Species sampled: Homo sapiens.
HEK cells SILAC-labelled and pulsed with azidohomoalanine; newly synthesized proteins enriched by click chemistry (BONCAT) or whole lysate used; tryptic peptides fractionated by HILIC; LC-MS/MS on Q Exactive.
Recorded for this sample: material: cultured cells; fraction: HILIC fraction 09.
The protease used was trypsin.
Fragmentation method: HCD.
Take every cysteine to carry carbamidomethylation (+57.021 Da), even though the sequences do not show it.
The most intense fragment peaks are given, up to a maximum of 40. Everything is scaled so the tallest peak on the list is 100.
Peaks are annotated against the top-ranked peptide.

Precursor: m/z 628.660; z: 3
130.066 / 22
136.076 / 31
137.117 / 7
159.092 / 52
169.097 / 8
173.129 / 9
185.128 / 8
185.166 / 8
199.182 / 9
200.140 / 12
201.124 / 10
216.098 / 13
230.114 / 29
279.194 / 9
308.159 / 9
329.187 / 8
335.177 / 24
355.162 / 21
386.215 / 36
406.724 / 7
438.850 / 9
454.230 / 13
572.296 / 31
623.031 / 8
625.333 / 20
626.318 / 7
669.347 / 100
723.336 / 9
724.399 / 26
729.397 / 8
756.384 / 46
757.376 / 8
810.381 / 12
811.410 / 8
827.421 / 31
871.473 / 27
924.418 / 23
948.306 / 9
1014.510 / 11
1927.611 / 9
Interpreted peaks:
* 386.215 = y4
* 572.296 = y5
* 669.347 = y6
* 335.177 = y6(2+)
* 756.384 = y7
* 827.421 = y8
* 625.333 = b6
* 724.399 = b7
* 871.473 = b8
* 810.381 = y8-NH3
* 200.140 = int(AK)
* 355.162 = int(PQE)
* 454.230 = int(PQEV)
* 159.092 = W immonium
Assignment: AAKPQEVFWASPWGPGR (very high, 99%)
Chemical formula: C89H126N24O22; Matched intensity: 60%; Bond coverage: 8 of 16; From protein: Probable cysteine--tRNA ligase, mitochondrial (CARS2, Q9HA77); Position in protein: 234-250; Precursor neutral mass: 1882.958 Da; Stretches of unproven order: A1-E6, G14-R17